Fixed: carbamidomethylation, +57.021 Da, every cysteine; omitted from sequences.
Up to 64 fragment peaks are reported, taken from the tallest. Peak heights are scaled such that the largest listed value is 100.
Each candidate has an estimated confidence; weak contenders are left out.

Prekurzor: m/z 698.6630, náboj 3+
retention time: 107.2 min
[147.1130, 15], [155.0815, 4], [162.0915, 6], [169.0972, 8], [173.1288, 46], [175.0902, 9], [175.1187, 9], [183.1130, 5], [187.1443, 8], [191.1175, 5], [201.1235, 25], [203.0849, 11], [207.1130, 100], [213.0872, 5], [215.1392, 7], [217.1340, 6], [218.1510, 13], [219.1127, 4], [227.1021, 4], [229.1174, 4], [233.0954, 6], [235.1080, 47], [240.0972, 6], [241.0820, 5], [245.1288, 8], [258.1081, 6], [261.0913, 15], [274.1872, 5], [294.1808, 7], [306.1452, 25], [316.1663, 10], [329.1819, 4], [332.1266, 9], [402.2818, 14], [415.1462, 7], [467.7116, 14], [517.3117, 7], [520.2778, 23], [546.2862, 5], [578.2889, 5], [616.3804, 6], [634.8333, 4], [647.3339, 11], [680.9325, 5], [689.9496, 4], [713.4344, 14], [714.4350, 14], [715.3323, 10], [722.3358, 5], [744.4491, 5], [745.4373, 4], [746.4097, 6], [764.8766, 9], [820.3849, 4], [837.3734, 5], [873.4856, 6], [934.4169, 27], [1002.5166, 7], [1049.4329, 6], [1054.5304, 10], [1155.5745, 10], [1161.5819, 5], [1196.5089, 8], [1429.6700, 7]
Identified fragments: -
Putative IDs: none found
Observed mass: 2092.967 Da

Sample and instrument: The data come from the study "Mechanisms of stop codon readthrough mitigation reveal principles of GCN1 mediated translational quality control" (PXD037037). Species listed for the study: Caenorhabditis elegans and Homo sapiens. Peptides were generated by digestion with trypsin. Precursors were fragmented using HCD; instrument: Q Exactive HF.